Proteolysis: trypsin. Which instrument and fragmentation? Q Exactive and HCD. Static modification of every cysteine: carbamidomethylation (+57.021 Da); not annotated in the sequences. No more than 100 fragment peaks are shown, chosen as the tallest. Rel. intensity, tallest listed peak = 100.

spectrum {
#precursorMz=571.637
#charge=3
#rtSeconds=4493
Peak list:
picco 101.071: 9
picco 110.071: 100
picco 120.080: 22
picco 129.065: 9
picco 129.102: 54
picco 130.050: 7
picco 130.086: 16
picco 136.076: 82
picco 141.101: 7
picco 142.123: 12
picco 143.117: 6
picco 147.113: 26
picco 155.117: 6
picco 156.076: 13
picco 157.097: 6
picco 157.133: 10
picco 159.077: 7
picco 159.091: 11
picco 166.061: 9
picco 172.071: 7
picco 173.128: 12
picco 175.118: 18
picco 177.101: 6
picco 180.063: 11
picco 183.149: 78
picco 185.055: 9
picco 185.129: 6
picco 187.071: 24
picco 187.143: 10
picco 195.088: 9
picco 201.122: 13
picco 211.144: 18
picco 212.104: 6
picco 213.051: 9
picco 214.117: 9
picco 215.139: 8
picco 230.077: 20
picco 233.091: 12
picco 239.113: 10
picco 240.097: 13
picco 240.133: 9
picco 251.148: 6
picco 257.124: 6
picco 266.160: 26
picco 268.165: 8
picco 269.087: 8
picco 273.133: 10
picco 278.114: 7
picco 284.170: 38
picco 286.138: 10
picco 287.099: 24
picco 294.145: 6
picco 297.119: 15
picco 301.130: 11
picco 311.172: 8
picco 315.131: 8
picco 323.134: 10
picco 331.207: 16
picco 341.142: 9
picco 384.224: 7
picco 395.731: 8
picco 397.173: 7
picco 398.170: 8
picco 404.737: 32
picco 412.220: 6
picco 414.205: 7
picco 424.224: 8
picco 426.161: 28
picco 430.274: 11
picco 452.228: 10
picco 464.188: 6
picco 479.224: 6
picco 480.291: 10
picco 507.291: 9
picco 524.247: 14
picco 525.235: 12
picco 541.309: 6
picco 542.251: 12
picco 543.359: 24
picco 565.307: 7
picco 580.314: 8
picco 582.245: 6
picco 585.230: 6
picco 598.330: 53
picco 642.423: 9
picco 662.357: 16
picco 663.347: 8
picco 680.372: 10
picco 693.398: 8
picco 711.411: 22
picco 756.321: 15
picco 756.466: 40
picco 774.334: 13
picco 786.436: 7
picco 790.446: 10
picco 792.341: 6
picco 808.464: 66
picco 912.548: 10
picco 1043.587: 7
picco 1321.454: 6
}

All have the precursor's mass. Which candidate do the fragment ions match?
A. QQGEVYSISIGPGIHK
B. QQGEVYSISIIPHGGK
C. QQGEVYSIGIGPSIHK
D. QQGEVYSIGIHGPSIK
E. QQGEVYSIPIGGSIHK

E - QQGEVYSIPIGGSIHK.

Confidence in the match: 99%
Matched peaks:
101.07 → a1
110.07 → immonium H
129.10 → y1-H2O
130.09 → y1-NH3
136.08 → immonium Y
147.11 → y1
159.08 → GE-CO internal
173.13 → SI-CO internal
183.15 → IP-CO internal
187.07 → GE internal
201.12 → SI internal
211.14 → IP internal
239.11 → b2-H2O
240.10 → b2-NH3
251.15 → IH internal
257.12 → b2
266.16 → y2-H2O
268.17 → PIG internal
284.17 → y2
286.14 → GEV internal
297.12 → b3-NH3
315.13 → QGE internal
395.73 → y8-H2O 2+
404.74 → y8 2+
412.22 → PIGGS internal
426.16 → b4-NH3
524.25 → b5-H2O
525.24 → b5-NH3
541.31 → y5
542.25 → b5
580.31 → y6-H2O
598.33 → y6
693.40 → y7-H2O
711.41 → y7
774.33 → b7-H2O
790.45 → y8-H2O
792.34 → b7
808.46 → y8